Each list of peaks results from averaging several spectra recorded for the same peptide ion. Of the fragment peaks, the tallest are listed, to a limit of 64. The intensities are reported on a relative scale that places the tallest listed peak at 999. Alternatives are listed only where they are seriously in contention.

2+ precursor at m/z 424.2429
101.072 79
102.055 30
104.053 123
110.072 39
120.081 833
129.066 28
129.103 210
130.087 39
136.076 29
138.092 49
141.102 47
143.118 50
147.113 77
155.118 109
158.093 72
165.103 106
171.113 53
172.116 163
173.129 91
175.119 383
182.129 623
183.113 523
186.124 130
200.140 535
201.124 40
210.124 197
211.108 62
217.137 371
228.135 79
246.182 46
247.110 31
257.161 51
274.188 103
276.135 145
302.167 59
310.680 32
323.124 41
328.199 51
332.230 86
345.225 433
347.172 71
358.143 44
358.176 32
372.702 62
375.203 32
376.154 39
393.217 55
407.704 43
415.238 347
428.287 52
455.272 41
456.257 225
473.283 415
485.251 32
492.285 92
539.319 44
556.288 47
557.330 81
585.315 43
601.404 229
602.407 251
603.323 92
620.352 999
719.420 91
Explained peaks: 175.119 y1 | 274.188 y2 | 345.225 y3 | 473.283 y4 | 620.352 y5 | 310.680 y5(2+) | 719.420 y6 | 228.135 b2 | 375.203 b3 | 158.093 y1-NH3 | 257.161 y2-NH3 | 328.199 y3-NH3 | 455.272 y4-H2O | 456.257 y4-NH3 | 603.323 y5-NH3 | 302.167 y5-NH3(2+) | 210.124 b2-H2O | 211.108 b2-NH3 | 358.176 b3-NH3 | 485.251 b4-H2O | 556.288 b5-H2O | 101.072 a1 | 200.140 a2 | 415.238 precursor-H2O(2+) | 143.118 internal-AV-CO | 171.113 internal-AV | 276.135 internal-FQ | 347.172 internal-FQA | 120.081 immonium F
Peptide matches: {"QVFQAVR": "99%"}
Modified residues: none | Formula: C38H62N12O10

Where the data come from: The material is from Escherichia coli. Fragmentation by HCD.